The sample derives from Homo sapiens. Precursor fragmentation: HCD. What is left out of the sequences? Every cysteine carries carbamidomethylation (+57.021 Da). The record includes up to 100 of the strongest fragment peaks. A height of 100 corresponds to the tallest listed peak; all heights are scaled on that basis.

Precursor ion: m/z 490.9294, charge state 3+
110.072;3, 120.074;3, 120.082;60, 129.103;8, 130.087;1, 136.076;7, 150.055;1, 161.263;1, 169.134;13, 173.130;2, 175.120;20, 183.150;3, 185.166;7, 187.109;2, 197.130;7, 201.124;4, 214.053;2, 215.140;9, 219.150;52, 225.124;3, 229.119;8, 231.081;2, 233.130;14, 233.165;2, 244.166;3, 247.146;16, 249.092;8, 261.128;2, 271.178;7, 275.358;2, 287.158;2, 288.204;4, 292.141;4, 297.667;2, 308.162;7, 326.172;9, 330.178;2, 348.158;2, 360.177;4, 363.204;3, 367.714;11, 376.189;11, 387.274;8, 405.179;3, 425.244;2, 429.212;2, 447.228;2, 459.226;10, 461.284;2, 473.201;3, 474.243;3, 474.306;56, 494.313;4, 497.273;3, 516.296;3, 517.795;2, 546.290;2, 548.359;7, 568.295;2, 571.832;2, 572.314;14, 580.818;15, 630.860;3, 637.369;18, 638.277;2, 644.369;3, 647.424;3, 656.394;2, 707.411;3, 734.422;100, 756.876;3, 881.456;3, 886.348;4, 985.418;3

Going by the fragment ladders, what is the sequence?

The neutral mass calculated from the precursor m/z 490.9294 and charge 3+ is 1469.766 Da.

y-ion series, C-terminus onward, starting at 19.018 (water plus a proton):
y1 175.120: +156.102 = R
y2 288.204: +113.084 = L/I
y3 387.274: +99.070 = V
y4 474.306: +87.032 = S
y5 637.369: +163.063 = Y
y6 734.422: +97.053 = P
y7 881.456: +147.034 = M(+15.99)
From the last y ion to the intact peptide (MH+): 589.32 = a stretch of undetermined residues

b series | from N-terminus | start H+ (1.007):
b2 247.146: +246.139 = a gap (could be F + V, in either order)
b3 376.189: +129.043 = E

The complement of y 881.456 lies 214.14 from b 376.189: a gap (could be L/I + T, in either order)

From these steps alone: {246.139}E{214.14}M[+15.9949]PYSVLR. Leu and Ile weigh the same, so both are written L.

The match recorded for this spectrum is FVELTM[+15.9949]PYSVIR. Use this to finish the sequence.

- FV: calculated 246.137, observed 246.139
- LT: calculated 214.132, observed 214.14
Peptide mass: 1469.759 Da (calculated).

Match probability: 99%
Peak labels:
734.422	y6
120.082	imm(F)
474.306	y4
219.150	a2
175.120	y1
637.369	y5
247.146	b2
572.314	b5-H2O
367.714	y6(2+)
376.189	b3
459.226	internal LTM[+15.9949]P
215.140	internal LT
249.092	internal TM[+15.9949]
387.274	y3
229.119	internal VE
197.130	internal LT-H2O
136.076	imm(Y)
271.178	y2-NH3
288.204	y2
201.124	internal VE-CO
881.456	y7
447.228	internal PYSV
348.158	internal PYS
187.109	internal SV
231.081	internal TM[+15.9949]-H2O